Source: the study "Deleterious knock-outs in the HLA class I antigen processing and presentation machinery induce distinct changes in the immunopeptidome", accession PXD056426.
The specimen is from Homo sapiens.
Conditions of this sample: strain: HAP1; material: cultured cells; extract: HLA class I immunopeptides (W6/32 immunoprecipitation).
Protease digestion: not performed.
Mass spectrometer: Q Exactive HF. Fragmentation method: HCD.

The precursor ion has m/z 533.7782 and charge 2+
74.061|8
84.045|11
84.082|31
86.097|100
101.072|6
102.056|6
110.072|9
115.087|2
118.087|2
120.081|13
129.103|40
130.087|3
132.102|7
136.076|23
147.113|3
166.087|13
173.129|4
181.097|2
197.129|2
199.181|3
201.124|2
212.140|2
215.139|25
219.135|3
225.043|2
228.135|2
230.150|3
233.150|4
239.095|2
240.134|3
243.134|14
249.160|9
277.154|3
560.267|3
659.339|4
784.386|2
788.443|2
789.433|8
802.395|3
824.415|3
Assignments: 166.087 is y1; 824.415 is y7; 243.134 is b2; 802.395 is b7; 784.386 is b7-H2O; 215.139 is a2; 212.140 is internal-TK-H2O; 228.135 is internal-QV; 230.150 is internal-TK; 74.061 is imm T; 84.045 is imm E-H2O; 84.082 is imm K-NH3; 86.097 is imm L/I; 101.072 is imm Q; 102.056 is imm E; 120.081 is imm F
Peptide: IEDSTKQVF [90%]
Modified residues: none; Precursor error: +7.1 ppm; Intensity explained: 62%; Cleavages seen: 3 of 8; Taxon: Homo sapiens; Precursor neutral mass: 1065.542 Da; Order not shown by the fragments: I1-E2, D3-Q7